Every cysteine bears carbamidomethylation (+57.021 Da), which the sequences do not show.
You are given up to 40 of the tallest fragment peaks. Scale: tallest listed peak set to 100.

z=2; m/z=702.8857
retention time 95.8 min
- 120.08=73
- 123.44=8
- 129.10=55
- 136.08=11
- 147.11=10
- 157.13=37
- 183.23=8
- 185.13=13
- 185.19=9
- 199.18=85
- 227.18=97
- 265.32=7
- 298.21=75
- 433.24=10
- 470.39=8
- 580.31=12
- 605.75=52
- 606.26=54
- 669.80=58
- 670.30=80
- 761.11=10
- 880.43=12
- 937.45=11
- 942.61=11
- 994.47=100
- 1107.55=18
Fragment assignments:
147.11: y1
433.24: y4
580.31: y5
880.43: y7
937.45: y8
994.47: y9
1107.55: y10
227.18: b2
298.21: b3
129.10: y1-H2O
199.18: a2
157.13: int(LA-CO)
185.13: int(LA)
120.08: imm F
Sequence: LLAIGGWNFGTQK
Match probability: 99%
PTMs: none
Monoisotopic mass: 1403.7561 Da
Backbone bonds with an ion: 8 of 12
From protein: Chitotriosidase-1 (CHIT1, Q13231)
Protein positions: 93-105
Organism: Homo sapiens

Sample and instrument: Sample source (organism): Homo sapiens. Sample details: material: cerebrospinal fluid; method: label-free nanoLC-MS/MS, Q Exactive DDA Top12. Tandem mass spectra were obtained by HCD.